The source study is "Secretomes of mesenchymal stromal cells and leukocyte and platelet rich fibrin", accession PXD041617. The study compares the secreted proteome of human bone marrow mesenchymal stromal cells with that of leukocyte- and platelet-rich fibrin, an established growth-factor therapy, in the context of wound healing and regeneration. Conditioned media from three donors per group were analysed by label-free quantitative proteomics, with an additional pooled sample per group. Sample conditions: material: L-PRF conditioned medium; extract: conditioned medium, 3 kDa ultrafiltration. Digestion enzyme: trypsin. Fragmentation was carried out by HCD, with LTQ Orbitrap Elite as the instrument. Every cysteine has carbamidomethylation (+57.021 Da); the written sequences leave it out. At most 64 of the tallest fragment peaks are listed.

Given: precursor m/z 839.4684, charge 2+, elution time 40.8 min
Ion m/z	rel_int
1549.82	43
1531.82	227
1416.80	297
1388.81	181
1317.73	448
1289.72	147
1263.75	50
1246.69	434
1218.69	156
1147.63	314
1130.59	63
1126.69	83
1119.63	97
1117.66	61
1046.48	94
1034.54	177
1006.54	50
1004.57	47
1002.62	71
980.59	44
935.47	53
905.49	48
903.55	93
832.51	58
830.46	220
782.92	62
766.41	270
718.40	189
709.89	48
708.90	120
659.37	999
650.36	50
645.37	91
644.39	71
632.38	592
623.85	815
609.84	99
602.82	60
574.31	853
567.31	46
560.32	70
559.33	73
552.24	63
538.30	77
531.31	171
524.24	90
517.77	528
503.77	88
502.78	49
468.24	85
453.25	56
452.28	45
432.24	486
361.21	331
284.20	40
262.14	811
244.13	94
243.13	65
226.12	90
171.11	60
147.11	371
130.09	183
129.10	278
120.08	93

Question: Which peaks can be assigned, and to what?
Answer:
147.11	y1 +K
262.14	y2 +D
361.21	y3 +V
432.24	y4 +A
531.31	y5 +V
644.39	y6 +L
1126.69	y11
1263.75	y12 +H
632.38	y12²⁺
718.40	y14²⁺ +GD
243.13	b2 +IE
552.24	b5 +GDH
935.47	b9
468.24	b9²⁺
1034.54	b10 +V
517.77	b10²⁺
1147.63	b11 +L
574.31	b11²⁺
1246.69	b12 +V
623.85	b12²⁺
1317.73	b13 +A
659.37	b13²⁺
1416.80	b14 +V
708.90	b14²⁺
1531.82	b15 +D
766.41	b15²⁺
129.10	y1-H2O
130.09	y1-NH3
244.13	y2-H2O
709.89	y14-NH3²⁺
1130.59	b11-NH3
650.36	b13-H2O²⁺
524.24	a5
1006.54	a10
1119.63	a11
1218.69	a12
830.46	prec-H2O²⁺
171.11	int(VA)
284.20	int(LVA)

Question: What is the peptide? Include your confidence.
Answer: {"IEGDHGARVVLVAVDK": "secure"}

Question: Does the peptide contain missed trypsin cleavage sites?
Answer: After R8; 1 in total.

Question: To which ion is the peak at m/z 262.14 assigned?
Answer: Peak m/z 262.14 -> y2: the last 2 residues (DK), charge 1+.

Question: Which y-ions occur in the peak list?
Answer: y1, y2, y3, y4, y5, y6, y11, y12 and y14.

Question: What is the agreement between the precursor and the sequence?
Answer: The deviation from the calculated m/z of 839.4678 is +0.8 ppm.